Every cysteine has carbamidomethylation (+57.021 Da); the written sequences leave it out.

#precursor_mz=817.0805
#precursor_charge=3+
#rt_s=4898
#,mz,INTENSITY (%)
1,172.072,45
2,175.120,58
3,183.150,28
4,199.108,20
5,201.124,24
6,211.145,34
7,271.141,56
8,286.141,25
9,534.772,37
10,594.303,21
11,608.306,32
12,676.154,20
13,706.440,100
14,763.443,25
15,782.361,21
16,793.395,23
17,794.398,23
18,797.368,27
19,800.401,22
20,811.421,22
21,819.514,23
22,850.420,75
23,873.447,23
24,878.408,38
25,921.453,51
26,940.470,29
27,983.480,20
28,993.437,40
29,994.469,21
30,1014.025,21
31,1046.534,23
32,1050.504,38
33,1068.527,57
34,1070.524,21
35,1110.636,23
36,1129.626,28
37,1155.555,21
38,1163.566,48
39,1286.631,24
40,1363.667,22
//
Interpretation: no reliable match
Precursor neutral mass: 2448.220 Da

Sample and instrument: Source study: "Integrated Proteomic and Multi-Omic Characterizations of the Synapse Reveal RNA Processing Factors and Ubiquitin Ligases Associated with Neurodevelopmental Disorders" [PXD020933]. Species listed for the study: Homo sapiens and Mus musculus. Sample conditions: strain: hiPSC-derived induced neurons; material: induced neurons; time: 3 weeks; extract: postsynaptic density fraction. Enzyme used for proteolysis: trypsin. Fragmentation: HCD; instrument: Q Exactive.